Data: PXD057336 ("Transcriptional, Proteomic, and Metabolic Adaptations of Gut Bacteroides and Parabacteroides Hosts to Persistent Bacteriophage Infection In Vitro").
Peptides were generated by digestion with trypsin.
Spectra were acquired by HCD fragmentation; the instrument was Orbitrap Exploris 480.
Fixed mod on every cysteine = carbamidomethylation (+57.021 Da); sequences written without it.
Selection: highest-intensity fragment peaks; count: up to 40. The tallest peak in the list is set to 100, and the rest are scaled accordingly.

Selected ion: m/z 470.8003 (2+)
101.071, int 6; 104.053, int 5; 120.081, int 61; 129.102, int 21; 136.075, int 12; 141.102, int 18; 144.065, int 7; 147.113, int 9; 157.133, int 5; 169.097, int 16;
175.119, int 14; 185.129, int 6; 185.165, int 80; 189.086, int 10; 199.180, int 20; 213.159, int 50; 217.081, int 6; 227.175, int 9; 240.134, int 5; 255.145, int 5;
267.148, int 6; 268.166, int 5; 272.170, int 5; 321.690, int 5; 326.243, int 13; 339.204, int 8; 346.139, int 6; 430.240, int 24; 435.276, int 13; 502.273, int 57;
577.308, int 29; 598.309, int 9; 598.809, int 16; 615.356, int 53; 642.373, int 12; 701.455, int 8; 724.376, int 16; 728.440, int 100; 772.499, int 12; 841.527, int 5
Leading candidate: VILIGNVGR
Confidence in the match: firm
Modifications: none
Chemical formula: C42H77N13O11
Calculated mass: 939.5866 Da
Precursor error: -0.5 ppm
Intensity explained: 52%
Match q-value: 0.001
Precursor neutral mass: 939.586 Da
Ion assignments: 175.119 -> y1, 502.273 -> y5, 615.356 -> y6, 728.440 -> y7, 841.527 -> y8, 213.159 -> b2, 326.243 -> b3, 185.165 -> a2, 199.180 -> internal IL-CO, 227.175 -> internal IL